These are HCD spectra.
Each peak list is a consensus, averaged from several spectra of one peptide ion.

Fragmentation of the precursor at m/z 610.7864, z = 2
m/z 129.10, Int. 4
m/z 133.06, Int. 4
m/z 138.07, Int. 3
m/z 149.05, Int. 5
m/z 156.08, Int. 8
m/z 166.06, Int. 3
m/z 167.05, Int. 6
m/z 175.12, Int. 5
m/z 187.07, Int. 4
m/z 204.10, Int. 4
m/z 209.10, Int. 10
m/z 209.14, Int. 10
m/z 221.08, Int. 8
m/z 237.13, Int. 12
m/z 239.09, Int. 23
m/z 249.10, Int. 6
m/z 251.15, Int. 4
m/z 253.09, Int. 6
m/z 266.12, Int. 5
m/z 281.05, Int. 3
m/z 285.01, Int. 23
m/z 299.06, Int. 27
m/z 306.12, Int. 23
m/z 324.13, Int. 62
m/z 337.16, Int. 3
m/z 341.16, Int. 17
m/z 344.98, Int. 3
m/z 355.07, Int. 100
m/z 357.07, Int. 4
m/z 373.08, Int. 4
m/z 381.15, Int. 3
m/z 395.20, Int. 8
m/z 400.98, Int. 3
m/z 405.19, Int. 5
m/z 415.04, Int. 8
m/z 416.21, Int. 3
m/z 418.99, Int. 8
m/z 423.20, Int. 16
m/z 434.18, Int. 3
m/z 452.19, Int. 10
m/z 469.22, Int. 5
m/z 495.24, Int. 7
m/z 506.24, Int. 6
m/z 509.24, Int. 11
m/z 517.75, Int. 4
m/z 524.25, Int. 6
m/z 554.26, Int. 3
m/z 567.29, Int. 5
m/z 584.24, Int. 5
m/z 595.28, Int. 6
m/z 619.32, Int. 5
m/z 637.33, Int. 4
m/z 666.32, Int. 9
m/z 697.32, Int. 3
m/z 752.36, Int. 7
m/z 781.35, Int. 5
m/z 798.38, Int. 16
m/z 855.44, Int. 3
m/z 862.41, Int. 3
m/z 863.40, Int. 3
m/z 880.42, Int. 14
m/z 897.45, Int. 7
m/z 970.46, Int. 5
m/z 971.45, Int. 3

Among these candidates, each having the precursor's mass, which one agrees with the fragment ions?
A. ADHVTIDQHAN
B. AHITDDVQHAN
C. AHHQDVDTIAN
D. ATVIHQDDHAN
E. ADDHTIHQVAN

Option A.

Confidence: 99%
Peak annotations:
y1	133.06
b2	187.07
y2	204.10
int. HA	209.10
int. HV-CO	209.14
int. HV	237.13
int. DH	253.09
int. QH	266.12
b3-H2O	306.12
b3	324.13
int. QHA	337.16
y3	341.16
int. DQH	381.15
a4	395.20
b4-H2O	405.19
b4	423.20
y4-NH3	452.19
y4	469.22
b5-H2O	506.24
b9^2+	509.24
y9^2+	517.75
b5	524.25
y5	584.24
b6-H2O	619.32
b6	637.33
y6	697.32
b7	752.36
y7-NH3	781.35
y7	798.38
b8-H2O	862.41
b8-H2O isotope	863.40
b8	880.42
y8	897.45